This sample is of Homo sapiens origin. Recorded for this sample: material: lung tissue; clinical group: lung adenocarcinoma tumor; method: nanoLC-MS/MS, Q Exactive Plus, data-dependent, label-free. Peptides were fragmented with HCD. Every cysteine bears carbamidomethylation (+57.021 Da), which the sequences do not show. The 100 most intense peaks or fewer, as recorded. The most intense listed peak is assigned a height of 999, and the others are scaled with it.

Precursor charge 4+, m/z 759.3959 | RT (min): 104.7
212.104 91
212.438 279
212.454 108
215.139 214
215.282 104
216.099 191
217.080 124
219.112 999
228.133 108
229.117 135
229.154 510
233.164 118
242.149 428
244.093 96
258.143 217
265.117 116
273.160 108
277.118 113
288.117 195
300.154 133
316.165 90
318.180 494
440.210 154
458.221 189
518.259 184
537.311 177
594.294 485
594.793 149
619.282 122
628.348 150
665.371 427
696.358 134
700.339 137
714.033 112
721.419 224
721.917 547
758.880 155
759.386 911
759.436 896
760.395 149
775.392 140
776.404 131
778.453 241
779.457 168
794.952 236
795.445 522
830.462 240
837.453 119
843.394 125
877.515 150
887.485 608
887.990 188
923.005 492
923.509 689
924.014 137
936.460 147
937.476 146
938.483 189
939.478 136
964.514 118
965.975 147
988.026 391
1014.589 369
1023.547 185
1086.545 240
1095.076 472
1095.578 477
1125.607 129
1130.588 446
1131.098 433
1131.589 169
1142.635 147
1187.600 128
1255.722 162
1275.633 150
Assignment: AFVAESAVAGSAEANAFSVLQHVLGAGPHVK [very high, 99%]
Formula: C136H212N38O41 | Calculated monoisotopic mass: 3033.5672 Da | Mass error: -4.2 ppm | Intensity explained: 54% | Neutral mass: 3033.554 Da
Fragment annotation: 537.311 y5, 665.371 y7, 778.453 y8, 877.515 y9, 1014.589 y10, 1142.635 y11, 1255.722 y12, 721.419 y14^2+, 794.952 y15^2+, 830.462 y16^2+, 887.485 y17^2+, 923.005 y18^2+, 1095.076 y22^2+, 1130.588 y23^2+, 219.112 b2, 318.180 b3, 518.259 b5, 775.392 b8, 229.154 y2-17, 1125.607 y11-17, 1086.545 y22-17^2+, 217.080 int. ES, 228.133 int. VAG, 242.149 int. LQ, 258.143 int. SAV, 288.117 int. AES, 300.154 int. VAE, 779.457 y8 13C, 887.990 y17^2+ 13C, 923.509 y18^2+ 13C, 924.014 y18^2+ 13C2, 1095.578 y22^2+ 13C, 1131.098 y23^2+ 13C